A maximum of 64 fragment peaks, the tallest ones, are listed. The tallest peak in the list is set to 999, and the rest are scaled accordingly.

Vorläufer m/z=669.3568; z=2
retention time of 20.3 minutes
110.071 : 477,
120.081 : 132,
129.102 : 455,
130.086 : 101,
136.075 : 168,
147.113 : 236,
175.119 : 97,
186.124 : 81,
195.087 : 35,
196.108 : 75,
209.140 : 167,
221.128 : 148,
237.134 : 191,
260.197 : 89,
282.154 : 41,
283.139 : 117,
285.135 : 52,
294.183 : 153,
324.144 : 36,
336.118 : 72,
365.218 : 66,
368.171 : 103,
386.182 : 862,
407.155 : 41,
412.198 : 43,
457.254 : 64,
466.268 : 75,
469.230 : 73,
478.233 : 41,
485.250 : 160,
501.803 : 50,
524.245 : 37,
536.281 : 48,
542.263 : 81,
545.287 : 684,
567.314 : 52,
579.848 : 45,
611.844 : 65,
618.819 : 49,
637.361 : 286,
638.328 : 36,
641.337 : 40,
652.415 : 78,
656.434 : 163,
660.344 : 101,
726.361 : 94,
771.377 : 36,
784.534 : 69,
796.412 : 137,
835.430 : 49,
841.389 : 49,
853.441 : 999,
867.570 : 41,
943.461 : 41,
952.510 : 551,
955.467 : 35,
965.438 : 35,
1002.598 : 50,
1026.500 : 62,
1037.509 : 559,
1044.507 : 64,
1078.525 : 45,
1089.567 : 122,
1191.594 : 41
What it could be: {"DGYAM(ox)KPVSILK": 0.90}
Precursor mass error: -5.2 ppm; Protein: General substrate transporter (Amuc_0419, B2UNE5); Position in protein: 507-518; Protein's organism: Akkermansia muciniphila; Precursor neutral mass: 1336.699 Da; Order taken from the database: G2-Y3, P7-S9
Peak assignments:
y1-H2O	129.102
y1-NH3	130.086
immonium Y	136.075
y1	147.113
y2	260.197
b3	336.118
b4	407.155
y9++	501.803
y11-CH4SO++	579.848
y11++	611.844
prec-CH4SO++	637.361
y6	656.434
y7	784.534
y8-CH4SO	867.570
b9	965.438
y9	1002.598
b10	1078.525

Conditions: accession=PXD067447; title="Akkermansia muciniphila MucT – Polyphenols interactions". Organism(s): Akkermansia muciniphila ATCC BAA-835. The sample: strain: MucT (ATCC BAA-835); material: cells; medium: basal medium; treatment: vehicle control; time: 21 h. The digestion used trypsin. The fragmentation method was HCD, and the measurements were made on Orbitrap Exploris 480.